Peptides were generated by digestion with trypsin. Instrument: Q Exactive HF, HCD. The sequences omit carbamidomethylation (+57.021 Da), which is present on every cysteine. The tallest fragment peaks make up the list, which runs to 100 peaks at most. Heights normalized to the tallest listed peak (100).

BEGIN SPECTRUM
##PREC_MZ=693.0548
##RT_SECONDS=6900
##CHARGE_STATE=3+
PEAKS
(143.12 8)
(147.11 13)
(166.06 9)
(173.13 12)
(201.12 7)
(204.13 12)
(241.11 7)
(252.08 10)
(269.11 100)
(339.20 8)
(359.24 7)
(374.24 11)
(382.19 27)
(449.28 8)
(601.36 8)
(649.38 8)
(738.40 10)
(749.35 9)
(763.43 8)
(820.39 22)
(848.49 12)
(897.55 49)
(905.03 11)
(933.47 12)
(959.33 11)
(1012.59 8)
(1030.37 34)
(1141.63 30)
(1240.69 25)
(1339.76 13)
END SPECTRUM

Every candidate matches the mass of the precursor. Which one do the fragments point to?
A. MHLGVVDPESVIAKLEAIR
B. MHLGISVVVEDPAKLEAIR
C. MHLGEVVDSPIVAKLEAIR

Answer B: MHLGISVVVEDPAKLEAIR. b and y ions that find a matching peak: 6 for A, 14 for B and 6 for C.

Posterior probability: 99%
Fragment ions: 173.13 -> internal IS-CO, 201.12 -> internal IS, 241.11 -> a2, 269.11 -> b2, 359.24 -> y3, 382.19 -> b3, 449.28 -> y8^2, 601.36 -> y5, 649.38 -> y18^3, 738.40 -> b7, 763.43 -> y14^2, 848.49 -> y16^2, 897.55 -> y8, 905.03 -> y17^2, 1012.59 -> y9, 1141.63 -> y10, 1240.69 -> y11, 1339.76 -> y12